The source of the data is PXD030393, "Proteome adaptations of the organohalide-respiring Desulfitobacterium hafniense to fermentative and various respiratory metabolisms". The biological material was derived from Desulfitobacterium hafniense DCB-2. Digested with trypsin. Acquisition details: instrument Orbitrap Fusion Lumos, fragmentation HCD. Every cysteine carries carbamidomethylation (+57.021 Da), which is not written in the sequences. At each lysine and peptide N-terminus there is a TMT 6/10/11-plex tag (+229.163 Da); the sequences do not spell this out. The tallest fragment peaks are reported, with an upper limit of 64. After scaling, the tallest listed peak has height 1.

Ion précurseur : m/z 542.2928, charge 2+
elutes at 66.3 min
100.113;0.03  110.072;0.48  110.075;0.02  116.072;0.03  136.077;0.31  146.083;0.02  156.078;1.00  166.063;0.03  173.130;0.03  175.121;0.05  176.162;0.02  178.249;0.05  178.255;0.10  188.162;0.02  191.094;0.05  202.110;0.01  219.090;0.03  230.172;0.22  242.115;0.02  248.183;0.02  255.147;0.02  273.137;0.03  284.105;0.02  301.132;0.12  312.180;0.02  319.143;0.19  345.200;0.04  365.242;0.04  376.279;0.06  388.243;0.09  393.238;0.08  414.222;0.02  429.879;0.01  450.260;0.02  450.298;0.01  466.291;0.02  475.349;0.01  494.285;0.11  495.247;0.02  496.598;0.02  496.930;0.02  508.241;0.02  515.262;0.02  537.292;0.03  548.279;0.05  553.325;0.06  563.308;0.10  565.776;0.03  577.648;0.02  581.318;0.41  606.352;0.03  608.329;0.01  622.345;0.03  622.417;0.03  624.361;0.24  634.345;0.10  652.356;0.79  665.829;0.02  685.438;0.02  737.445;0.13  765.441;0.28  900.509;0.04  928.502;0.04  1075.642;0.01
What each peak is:
| m/z | ion |
|---|---|
| 156.078 | y_1 +H |
| 319.143 | y_2 +Y |
| 393.238 | b_1 +Y |
| 494.285 | b_2 +T |
| 581.318 | b_3 +S |
| 652.356 | b_4 +A |
| 765.441 | b_5 +I |
| 928.502 | b_6 +Y |
| 301.132 | y_2-H2O |
| 563.308 | b_3-H2O |
| 634.345 | b_4-H2O |
| 365.242 | a_1 |
| 466.291 | a_2 |
| 553.325 | a_3 |
| 624.361 | a_4 |
| 737.445 | a_5 |
| 900.509 | a_6 |
| 110.072 | imm(H) |
| 136.077 | imm(Y) |
| 230.172 | intact tag |
Best candidate: YTSAIYH
Confidence: very high, 98%
Also possible: none in contention
Mods: only the fixed ones; Formula: C48[13C]4H75N10[15N]O14; Theoretical neutral mass: 1082.5600 Da; Explained intensity: 79%; Bond coverage: 6 of 6; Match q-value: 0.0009; Protein match: aspartate kinase (Dhaf_3243, B8G1K9); Location: 446-452; Neutral mass: 1082.571 Da